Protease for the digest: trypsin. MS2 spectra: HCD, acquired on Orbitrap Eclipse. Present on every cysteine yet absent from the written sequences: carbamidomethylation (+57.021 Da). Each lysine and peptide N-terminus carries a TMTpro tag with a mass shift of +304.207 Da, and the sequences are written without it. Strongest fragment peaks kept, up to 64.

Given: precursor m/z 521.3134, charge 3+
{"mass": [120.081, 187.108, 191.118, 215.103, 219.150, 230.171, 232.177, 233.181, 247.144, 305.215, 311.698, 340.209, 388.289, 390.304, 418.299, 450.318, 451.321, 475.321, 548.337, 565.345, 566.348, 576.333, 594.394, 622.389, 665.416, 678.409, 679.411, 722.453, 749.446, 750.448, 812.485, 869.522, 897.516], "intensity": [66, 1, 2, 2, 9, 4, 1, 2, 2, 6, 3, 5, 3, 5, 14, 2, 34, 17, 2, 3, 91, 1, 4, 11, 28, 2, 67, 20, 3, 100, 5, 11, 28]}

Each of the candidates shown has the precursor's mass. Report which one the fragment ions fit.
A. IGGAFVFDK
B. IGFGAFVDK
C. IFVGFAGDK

Chosen: B (IGFGAFVDK). b and y ions matched: 6 for A, 10 for B and 3 for C.

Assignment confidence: 99%
Peak labels: {"120.08": "imm F", "187.11": "int(VD-CO)", "215.10": "int(VD)", "219.15": "int(FV-CO)", "247.14": "int(FV)", "305.22": "intact tag", "390.30": "a1+", "418.30": "b1+", "451.32": "y1+", "475.32": "b2+", "548.34": "y2-H2O+", "566.35": "y2+", "594.39": "a3+", "622.39": "b3+", "665.42": "y3+", "679.41": "b4+", "722.45": "a5+", "750.45": "b5+", "812.49": "y4+", "869.52": "a6+", "897.52": "b6+"}